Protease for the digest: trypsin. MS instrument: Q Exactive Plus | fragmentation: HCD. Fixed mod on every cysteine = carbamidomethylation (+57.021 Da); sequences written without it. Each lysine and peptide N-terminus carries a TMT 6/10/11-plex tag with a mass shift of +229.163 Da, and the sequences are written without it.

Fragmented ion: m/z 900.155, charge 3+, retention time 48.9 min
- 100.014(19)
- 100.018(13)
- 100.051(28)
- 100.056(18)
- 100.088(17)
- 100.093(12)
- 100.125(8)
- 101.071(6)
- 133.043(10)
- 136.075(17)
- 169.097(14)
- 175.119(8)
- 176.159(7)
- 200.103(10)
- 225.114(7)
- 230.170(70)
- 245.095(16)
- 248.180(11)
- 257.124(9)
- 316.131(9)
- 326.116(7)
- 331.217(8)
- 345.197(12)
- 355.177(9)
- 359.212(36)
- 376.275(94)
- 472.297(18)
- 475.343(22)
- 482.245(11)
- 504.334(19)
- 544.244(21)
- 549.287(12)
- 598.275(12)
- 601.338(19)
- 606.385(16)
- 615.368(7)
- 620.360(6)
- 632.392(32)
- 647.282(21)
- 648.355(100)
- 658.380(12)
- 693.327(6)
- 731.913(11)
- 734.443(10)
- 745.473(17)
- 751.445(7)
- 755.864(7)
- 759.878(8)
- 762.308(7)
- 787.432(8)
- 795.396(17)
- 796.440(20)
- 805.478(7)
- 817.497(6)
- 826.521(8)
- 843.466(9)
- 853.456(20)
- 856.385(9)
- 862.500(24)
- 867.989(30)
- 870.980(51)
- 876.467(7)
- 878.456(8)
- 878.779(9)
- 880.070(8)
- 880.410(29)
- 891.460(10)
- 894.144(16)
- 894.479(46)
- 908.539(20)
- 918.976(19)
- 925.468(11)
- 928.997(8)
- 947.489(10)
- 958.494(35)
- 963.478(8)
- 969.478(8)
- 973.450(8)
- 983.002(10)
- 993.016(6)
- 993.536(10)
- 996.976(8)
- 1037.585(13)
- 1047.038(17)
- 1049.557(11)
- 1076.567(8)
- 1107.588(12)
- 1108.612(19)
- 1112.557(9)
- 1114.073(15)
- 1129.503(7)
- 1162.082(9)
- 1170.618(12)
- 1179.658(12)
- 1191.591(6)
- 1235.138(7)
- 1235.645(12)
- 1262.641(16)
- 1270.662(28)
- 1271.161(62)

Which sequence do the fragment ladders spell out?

Neutral mass 2697.443 Da (precursor m/z 900.155, 3+).

y ladder, read from the C-terminal end, beginning with water plus a proton (19.018):
y1 376.275: +357.257 = K(+229.16)
y2 475.343: +99.068 = V
y3 606.385: +131.042 = M
y4 734.443: +128.058 = Q
y5 805.478: +71.035 = A
y6 862.500: +57.022 = G
y7 993.536: +131.036 = M
y8 1107.588: +114.052 = N
Intact peptide (MH+) less the final y ion: 1590.86 = residues left unassigned

b fragments, read from the N-terminus, starting with one proton (1.007):
b1 359.212: +358.205 = E with the terminal +229.16
b2 472.297: +113.085 = L/I
b3 601.338: +129.041 = E
b5 843.466: +242.128 = tentatively E + L/I, order unknown
b6 958.494: +115.028 = D

The complement of y 1107.588 lies 633.38 from b 958.494: residues left unassigned

That gives ELE(242.128 Da)D(633.38 Da)NMGAQMVK; these steps do not settle the rest. Each L may be isoleucine.

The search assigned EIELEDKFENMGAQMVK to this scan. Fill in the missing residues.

242.128 Da is LE, whose residues add up to 242.127.
633.38 Da is K[TMT6plex]FE, whose residues add up to 633.369.
Total: 2697.433 Da calculated, 2697.443 Da from the precursor.

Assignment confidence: 0.99
Fragment ions: {"immonium Q": 101.071, "cleaved tag": 230.170, "int GAQ": 257.124, "a1": 331.217, "b1": 359.212, "y1": 376.275, "b2": 472.297, "y2": 475.343, "b3": 601.338, "y3": 606.385, "int DKF": 620.360, "b7++": 658.380, "b8++": 731.913, "y4": 734.443, "b9-H2O++": 787.432, "b9++": 796.440, "y5": 805.478, "b5": 843.466, "b10++": 853.456, "y6": 862.500, "y11++": 870.980, "parent-H2O+++": 894.144, "parent-NH3+++": 894.479, "b11++": 918.976, "b12++": 947.489, "b6": 958.494, "b13++": 983.002, "y13++": 993.016, "y7": 993.536, "b14++": 1047.038, "y14++": 1049.557, "y8": 1107.588, "b15++": 1112.557, "y15++": 1114.073, "b16++": 1162.082, "y16++": 1170.618}